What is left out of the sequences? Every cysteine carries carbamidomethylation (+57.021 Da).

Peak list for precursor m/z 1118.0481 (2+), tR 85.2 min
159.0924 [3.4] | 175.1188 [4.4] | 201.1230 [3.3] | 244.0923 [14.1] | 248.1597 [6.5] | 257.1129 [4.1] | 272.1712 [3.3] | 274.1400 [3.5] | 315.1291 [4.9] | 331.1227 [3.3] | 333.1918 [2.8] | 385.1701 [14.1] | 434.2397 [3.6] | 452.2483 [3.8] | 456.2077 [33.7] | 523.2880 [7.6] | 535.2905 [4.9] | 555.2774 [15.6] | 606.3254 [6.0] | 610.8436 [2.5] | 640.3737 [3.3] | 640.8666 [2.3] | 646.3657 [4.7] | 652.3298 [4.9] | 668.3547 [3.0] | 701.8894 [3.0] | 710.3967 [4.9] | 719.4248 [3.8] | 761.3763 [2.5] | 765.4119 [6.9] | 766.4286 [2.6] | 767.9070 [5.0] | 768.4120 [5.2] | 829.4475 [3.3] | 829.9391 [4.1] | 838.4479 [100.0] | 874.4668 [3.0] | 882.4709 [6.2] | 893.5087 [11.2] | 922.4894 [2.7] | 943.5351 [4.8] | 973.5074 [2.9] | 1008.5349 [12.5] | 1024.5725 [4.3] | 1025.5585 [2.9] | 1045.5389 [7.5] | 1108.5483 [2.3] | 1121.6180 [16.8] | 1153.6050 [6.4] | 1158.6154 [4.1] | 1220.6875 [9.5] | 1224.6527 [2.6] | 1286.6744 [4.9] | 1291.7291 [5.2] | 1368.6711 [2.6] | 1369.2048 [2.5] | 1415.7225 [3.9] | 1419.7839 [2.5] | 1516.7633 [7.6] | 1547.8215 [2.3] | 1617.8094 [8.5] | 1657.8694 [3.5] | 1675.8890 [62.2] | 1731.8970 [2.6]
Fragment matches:
ion	m/z
y2	333.19
y3	434.24
y4	535.29
y5	606.33
y7	882.47
y8	1045.54
y9	1158.62
y10	1286.67
y11	1415.72
y12	1516.76
y13	1617.81
b4	331.12
imm. W	159.09
Putative peptide: SAGDSSLTTEQLYYLATTWK, 90%
Molecular formula: C100H151N23O35
Monoisotopic mass: 2234.0743 Da
Precursor error: +3.3 ppm
Share of listed intensity explained: 13%
Protein: Dolichyl-diphosphooligosaccharide--protein glycosyltransferase subunit 2 (A0A7M7G6W1)
Taxon: Nasonia vitripennis
Neutral mass: 2234.082 Da
Stretches of unproven order: S1-D4, S5-L7, Y14-L15, W19-K20

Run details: The sample was prepared from Nasonia vitripennis. Digestion enzyme: trypsin. Spectra from Q Exactive HF.